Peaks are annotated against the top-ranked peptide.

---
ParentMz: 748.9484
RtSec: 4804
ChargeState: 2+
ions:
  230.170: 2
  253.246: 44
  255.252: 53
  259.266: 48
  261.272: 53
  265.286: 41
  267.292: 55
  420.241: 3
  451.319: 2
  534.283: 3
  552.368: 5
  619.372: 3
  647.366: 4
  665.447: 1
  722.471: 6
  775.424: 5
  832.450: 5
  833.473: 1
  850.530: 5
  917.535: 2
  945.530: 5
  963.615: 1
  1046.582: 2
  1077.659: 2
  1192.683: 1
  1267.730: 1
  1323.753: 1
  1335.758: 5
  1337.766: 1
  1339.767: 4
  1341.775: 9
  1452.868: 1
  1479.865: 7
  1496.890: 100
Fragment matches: 451.32 [y1 +K(tmtpro)]; 552.37 [y2 +T]; 665.45 [y3 +I]; 722.47 [y4 +G]; 850.53 [y5 +Q]; 963.62 [y6 +I]; 1077.66 [y7 +N]; 420.24 [b1 +(tmtpro)-D]; 534.28 [b2 +N]; 647.37 [b3 +I]; 775.42 [b4 +Q]; 832.45 [b5 +G]; 945.53 [b6 +I]; 1046.58 [b7 +T]; 619.37 [a3]; 917.54 [a6]; 1496.89 [prec]
Suggested sequence: (tmtpro)-DNIQGITK(tmtpro)
Certainty: 0.90
Not ruled out: n/a
Formula: C53[13C]14H115N13[15N]4O20
Calculated mass: 1495.8855 Da
Intensity explained: 32%
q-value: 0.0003
Measured neutral mass: 1495.882 Da
Order not fixed by the main ion series: none

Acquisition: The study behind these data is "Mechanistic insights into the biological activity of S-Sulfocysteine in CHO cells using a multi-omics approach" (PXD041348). The biological source of the sample is Cricetulus griseus. The sample: run type: fraction series; strain: CHO-K1 GS; material: cells; extract: tryptic peptides, high pH reversed-phase fraction; fraction: fraction 3. The proteins underwent trypsin digestion. The measurements were made on timsTOF Pro.